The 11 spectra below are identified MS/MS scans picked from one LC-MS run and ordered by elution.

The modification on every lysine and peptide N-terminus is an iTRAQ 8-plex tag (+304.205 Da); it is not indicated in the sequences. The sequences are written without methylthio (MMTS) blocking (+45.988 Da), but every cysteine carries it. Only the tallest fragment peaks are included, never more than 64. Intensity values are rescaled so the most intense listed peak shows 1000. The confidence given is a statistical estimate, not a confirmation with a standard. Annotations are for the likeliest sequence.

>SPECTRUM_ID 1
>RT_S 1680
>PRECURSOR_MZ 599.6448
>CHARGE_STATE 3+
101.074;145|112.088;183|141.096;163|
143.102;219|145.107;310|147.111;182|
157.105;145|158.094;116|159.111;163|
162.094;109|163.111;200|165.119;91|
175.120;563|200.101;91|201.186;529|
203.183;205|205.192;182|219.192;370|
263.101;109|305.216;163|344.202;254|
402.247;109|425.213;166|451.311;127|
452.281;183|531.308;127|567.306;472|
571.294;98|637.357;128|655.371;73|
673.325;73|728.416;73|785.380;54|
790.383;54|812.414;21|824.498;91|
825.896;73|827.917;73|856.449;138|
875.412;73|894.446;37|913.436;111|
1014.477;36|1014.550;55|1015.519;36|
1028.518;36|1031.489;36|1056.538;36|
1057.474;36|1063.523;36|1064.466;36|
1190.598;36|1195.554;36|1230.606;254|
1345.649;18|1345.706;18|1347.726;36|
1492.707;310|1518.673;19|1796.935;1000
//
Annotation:
175.120: y1+ +R
402.247: y3+ +VQ
344.202: y5++ +RE
1230.606: y11+
1345.649: y12+ +D
673.325: y12++
452.281: b1+ +F
567.306: b2+ +D
158.094: y1-NH3+
785.380: y6-NH3+
913.436: y8-NH3+
571.294: y10-H2O++
112.088: imm. R-NH3
Proposed sequence: FDAQTGADREVQR 90%

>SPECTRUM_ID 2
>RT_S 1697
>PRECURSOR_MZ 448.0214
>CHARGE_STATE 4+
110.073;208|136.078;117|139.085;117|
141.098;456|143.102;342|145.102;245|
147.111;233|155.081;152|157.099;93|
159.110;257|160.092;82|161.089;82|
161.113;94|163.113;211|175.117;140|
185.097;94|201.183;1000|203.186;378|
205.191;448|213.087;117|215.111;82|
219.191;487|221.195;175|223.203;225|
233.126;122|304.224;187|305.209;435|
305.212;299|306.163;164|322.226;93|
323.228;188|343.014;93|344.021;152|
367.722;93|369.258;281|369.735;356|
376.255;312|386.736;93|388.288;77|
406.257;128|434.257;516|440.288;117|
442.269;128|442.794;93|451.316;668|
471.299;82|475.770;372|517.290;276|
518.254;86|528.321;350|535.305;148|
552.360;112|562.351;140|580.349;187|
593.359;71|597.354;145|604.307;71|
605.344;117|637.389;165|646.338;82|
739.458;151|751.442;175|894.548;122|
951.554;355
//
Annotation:
451.316: y1+ +K
580.349: y2+ +E
637.389: y3+ +G
367.722: y4++ +P
369.258: b1++ +K
442.794: b2++ +F
471.299: b3++ +G
528.321: b4++ +N
562.351: y2-H2O+
305.212: whole tag
Proposed sequence: KFGNPGEK 90%

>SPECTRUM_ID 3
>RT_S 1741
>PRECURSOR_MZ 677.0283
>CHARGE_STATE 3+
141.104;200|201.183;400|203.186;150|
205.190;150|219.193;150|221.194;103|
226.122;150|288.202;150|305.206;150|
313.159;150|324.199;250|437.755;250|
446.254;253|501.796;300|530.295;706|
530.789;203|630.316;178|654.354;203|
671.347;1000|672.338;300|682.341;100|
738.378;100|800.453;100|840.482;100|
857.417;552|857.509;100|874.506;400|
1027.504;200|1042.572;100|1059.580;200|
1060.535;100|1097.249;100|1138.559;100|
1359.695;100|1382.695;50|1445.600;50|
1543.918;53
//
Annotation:
671.347: y6+
857.417: y8+ +GE
1027.504: y10+ +GI
1382.695: y13+ +LNQ
874.506: b5+
437.755: b5++
1059.580: b7+ +QG
530.295: b7++
1138.559: y11-NH3+
1042.572: b7-NH3+
Proposed sequence: RADLNQGIGEPQSPSR 90%

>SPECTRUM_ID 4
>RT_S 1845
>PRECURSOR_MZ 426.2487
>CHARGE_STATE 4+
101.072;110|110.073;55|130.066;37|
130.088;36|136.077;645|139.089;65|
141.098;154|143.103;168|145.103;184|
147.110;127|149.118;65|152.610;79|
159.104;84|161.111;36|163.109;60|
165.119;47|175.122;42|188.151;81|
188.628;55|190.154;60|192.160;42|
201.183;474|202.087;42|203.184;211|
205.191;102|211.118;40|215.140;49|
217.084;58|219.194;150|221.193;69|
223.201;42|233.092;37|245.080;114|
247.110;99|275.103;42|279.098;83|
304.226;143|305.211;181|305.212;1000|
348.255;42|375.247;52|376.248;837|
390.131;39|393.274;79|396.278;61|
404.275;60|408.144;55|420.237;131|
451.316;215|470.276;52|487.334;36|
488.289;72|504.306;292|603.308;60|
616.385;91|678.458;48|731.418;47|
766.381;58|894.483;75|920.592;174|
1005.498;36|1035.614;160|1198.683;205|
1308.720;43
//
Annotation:
451.316: y1+ +K
678.458: y3+ +AR
396.278: y4++ +L
920.592: y5+ +E
1035.614: y6+ +D
1198.683: y7+ +Y
376.248: b1+ +A
504.306: b2+ +Q
1308.720: y8-H2O+
348.255: a1+
390.131: internal YDE-H2O
408.144: internal YDE
470.276: internal ELAR
101.072: imm. Q
136.077: imm. Y
305.212: whole tag
Proposed sequence: AQYDELARK 99%

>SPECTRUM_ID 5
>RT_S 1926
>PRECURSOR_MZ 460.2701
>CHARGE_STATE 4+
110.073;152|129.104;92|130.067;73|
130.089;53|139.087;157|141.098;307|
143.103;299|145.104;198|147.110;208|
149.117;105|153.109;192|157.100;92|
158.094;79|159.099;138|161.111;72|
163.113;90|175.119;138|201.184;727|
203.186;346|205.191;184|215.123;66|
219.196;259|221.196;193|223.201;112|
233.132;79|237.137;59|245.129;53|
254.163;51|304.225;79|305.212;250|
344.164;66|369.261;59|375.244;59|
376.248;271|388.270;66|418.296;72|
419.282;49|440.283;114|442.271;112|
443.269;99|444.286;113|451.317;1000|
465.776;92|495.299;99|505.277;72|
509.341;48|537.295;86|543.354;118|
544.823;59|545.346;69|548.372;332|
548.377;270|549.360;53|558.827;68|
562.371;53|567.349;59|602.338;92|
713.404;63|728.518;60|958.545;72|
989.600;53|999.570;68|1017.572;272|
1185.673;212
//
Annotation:
451.317: y1+ +K
548.372: y2+ +P
376.248: b1+ +A
465.776: b6++
1017.572: b7+ +S
558.827: b8++ +V
602.338: b9++ +S
999.570: b7-H2O+
1185.673: b9-H2O+
305.212: whole tag
Proposed sequence: APRPFGSVSSPK 99%

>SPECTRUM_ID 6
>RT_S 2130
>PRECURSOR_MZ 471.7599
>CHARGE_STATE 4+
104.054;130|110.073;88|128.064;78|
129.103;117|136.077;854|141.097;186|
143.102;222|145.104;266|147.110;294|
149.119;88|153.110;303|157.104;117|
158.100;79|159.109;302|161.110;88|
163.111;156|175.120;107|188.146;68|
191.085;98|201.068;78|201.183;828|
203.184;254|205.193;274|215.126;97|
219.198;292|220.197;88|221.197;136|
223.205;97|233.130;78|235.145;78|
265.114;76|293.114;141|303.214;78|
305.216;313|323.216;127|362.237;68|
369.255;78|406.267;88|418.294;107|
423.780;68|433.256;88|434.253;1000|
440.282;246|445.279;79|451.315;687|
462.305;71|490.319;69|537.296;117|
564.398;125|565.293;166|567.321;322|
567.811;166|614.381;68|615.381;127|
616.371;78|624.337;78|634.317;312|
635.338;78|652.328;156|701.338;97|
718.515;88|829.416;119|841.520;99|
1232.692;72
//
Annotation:
451.315: y1+ +K
841.520: y4+ +AYR
567.321: y6++ +YE
1232.692: y7+ +V
434.253: b1+ +E
565.293: b2+ +M
652.328: b3+ +S
634.317: b3-H2O+
406.267: a1+
537.296: a2+
624.337: a3+
104.054: imm. M
136.077: imm. Y
Proposed sequence: EMSVYEAYRK 99%

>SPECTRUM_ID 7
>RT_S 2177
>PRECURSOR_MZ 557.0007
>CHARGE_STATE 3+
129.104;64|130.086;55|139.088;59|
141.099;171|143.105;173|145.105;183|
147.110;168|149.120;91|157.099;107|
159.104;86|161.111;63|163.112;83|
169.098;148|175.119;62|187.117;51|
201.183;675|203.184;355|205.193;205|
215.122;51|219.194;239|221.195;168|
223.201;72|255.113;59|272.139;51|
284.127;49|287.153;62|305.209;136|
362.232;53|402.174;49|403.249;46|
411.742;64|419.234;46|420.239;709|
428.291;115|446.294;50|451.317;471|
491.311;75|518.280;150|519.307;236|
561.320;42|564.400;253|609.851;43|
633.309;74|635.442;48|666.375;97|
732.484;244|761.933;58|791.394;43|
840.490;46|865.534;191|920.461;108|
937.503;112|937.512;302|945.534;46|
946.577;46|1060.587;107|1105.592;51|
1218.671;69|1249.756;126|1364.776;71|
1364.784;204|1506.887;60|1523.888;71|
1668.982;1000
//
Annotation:
451.317: y1+ +K
564.400: y2+ +L
635.442: y3+ +A
732.484: y4+ +P
1249.756: y8+
420.239: b1+ +D
519.307: b2+ +V
666.375: b3+ +F
411.742: b4++ +R
937.503: b5+ +D
1105.592: b7+ +PA
1218.671: b8+ +L
491.311: a2+
1668.982: p+
305.209: whole tag
Proposed sequence: DVFRDPALK 99%

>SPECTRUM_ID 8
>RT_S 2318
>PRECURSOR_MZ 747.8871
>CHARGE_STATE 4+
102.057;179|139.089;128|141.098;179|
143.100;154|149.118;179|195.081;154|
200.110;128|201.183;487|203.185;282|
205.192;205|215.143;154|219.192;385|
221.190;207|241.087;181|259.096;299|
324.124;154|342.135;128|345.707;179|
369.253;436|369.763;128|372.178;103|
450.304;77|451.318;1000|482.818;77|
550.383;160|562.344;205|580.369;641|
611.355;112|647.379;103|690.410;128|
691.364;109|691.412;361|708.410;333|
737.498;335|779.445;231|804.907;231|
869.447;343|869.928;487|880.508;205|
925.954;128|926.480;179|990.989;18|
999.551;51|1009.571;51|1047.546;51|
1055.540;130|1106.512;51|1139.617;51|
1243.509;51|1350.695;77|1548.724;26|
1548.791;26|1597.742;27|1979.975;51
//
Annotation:
451.318: y1+ +K
580.369: y2+ +E
708.410: y3+ +Q
779.445: y4+ +A
880.508: y5+ +T
737.498: b1+ +K
611.355: b5++
804.907: b8++ +EEE
869.447: b9++ +E
1979.975: b11+ +LE
562.344: y2-H2O+
690.410: y3-H2O+
345.707: y3-H2O++
372.178: internal EEL
Proposed sequence: KPEEEEEEELEETAQEK 99%

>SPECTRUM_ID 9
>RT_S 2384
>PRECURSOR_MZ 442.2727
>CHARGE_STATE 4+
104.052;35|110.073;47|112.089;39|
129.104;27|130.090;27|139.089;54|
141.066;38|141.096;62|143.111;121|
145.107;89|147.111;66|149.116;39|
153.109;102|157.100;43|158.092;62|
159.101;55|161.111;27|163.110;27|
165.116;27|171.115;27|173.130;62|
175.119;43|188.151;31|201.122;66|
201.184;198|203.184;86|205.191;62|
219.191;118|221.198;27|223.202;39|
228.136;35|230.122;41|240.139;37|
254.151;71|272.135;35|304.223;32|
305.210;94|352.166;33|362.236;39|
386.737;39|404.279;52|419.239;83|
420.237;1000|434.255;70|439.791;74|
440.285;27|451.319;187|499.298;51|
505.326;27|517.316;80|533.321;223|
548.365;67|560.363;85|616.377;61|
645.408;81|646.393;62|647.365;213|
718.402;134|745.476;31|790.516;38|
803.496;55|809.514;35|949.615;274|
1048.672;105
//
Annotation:
451.319: y1+ +K
404.279: y4++ +SLR
439.791: y5++ +A
949.615: y6+ +A
1048.672: y7+ +V
560.363: y8++ +A
420.237: b1+ +D
533.321: b2+ +I
647.365: b3+ +N
718.402: b4+ +A
790.516: y4-NH3+
505.326: a2+
173.130: internal SL-CO
201.122: internal SL
228.136: internal IN
305.210: whole tag
Proposed sequence: DINAVAASLRK 99%

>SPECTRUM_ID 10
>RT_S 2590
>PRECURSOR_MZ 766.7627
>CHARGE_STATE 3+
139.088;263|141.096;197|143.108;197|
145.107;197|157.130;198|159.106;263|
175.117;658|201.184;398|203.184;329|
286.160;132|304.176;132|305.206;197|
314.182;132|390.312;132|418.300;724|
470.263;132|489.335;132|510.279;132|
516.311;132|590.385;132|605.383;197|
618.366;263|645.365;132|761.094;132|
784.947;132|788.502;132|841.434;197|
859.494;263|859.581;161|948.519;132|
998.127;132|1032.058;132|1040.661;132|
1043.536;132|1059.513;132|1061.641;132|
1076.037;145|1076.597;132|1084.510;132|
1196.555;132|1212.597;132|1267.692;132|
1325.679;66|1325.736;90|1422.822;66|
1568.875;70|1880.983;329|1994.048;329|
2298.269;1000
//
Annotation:
175.117: y1+ +R
516.311: y4+ +LVE
645.365: y5+ +E
1880.983: y17+
418.300: b1+ +L
489.335: b2+ +A
618.366: b3+ +E
948.519: b15++
314.182: y5-H2O++
1212.597: y10-NH3+
1325.679: y11-NH3+
590.385: a3+
761.094: p-NH3+++
2298.269: p+
Proposed sequence: LAEIGAPIQGNREELVER 90%

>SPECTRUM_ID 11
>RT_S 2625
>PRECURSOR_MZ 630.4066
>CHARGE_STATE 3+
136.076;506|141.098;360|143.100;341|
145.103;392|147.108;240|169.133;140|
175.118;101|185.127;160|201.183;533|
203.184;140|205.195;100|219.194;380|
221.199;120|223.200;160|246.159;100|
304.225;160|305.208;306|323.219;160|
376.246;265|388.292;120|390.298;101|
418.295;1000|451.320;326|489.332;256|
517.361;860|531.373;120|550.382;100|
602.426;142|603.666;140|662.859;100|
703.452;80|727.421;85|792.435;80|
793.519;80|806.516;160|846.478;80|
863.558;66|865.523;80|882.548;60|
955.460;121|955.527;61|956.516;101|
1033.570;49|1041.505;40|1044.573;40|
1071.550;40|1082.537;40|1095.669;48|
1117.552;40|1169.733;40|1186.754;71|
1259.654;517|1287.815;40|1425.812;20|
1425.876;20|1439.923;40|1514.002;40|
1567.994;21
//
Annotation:
451.320: y1+ +K
806.516: y5+
1186.754: y9+
1287.815: y10+ +T
1514.002: y12+ +LL
376.246: b1+ +A
489.332: b2+ +L
602.426: b3+ +L
703.452: b4+ +T
1169.733: y9-NH3+
Proposed sequence: ALLTPVAIAAGRK 90%

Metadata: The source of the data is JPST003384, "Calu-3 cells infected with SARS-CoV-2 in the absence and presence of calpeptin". The analysed material came from Homo sapiens. For digestion, trypsin was used. Acquired on TripleTOF 5600.